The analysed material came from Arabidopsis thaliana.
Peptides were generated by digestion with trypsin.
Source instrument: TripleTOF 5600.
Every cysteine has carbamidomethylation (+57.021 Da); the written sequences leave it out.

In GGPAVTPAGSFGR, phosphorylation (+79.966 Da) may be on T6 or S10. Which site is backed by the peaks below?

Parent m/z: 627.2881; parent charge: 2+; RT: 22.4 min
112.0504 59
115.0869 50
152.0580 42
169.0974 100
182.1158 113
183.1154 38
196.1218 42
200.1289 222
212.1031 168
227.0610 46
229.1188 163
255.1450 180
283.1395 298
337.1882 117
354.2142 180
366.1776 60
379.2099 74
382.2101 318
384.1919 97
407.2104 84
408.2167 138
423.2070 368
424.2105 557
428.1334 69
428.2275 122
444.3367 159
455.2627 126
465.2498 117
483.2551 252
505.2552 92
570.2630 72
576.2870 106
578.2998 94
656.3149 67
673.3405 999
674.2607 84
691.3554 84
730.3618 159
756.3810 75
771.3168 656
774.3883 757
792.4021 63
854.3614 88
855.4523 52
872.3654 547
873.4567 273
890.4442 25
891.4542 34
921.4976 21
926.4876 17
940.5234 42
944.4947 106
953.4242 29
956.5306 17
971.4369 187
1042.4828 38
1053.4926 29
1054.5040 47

Position of the modification: S10. Written out: GGPAVTPAGS[Phospho]FGR. The observation of b_6 at 483.2551, y_6 at 674.2607 and y_7 at 771.3168 is consistent with S10 and inconsistent with T6.

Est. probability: 99%
Peak labels: 169.0974: int. PA | 212.1031: b_3 | 255.1450: a_4 | 283.1395: b_4 | 354.2142: a_5 | 379.2099: y_3 | 382.2101: b_5 | 455.2627: a_6 | 465.2498: b_6-H2O | 483.2551: b_6 | 505.2552: y_5-H3PO4 | 570.2630: y_11++ | 576.2870: y_6-H3PO4 | 578.2998: p-H3PO4++ | 673.3405: y_7-H3PO4 | 674.2607: y_6 | 771.3168: y_7 | 774.3883: y_8-H3PO4 | 854.3614: y_8-H2O | 872.3654: y_8 | 873.4567: y_9-H3PO4 | 944.4947: y_10-H3PO4 | 953.4242: y_9-H2O | 971.4369: y_9 | 1042.4828: y_10